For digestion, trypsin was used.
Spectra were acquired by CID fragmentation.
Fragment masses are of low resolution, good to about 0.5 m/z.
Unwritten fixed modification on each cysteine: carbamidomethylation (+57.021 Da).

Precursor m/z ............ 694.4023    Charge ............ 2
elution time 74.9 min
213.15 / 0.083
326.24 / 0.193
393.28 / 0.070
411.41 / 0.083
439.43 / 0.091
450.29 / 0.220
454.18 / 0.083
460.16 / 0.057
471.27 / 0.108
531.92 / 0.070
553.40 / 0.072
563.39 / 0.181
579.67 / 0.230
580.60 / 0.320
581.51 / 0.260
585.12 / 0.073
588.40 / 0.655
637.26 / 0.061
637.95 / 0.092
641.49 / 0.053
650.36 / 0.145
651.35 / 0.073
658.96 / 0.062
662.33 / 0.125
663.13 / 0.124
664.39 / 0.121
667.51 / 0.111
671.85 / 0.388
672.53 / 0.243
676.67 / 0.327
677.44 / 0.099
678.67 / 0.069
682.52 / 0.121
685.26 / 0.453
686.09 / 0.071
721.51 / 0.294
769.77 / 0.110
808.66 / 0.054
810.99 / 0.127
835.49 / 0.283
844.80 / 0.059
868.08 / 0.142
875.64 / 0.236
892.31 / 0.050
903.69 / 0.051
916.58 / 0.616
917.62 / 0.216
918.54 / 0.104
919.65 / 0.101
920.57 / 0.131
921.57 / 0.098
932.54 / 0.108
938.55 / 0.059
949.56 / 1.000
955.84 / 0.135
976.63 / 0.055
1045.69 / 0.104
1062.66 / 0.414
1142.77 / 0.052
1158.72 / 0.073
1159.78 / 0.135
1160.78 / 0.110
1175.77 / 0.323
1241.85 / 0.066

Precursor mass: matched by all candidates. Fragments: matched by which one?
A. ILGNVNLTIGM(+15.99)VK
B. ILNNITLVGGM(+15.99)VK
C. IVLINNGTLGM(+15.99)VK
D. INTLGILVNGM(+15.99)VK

Candidate C: IVLINNGTLGM(+15.99)VK. Compare the matched b and y ions: 9 for A, 7 for B, 20 for C and 9 for D.

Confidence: secure
Identified fragments:
- 949.56: y9
- 588.40: y11²⁺
- 685.26: precursor-H2O²⁺
- 1062.66: y10
- 1175.77: y11
- 721.51: y7
- 835.49: y8
- 450.29: y4
- 326.24: b3
- 563.39: y5
- 650.36: b6-NH3
- 920.57: b9-H2O
- 664.39: y6
- 667.51: b6
- 932.54: y9-NH3
- 1045.69: y10-NH3
- 637.95: y12²⁺
- 439.43: b4
- 213.15: b2
- 411.41: a4
- 651.35: b6-NH3 iso1
- 1158.72: y11-NH3
- 553.40: b5
- 531.92: y10²⁺
- 393.28: y3
- 1241.85: b12
- 938.55: b9
- 808.66: b8-NH3
- 1142.77: b11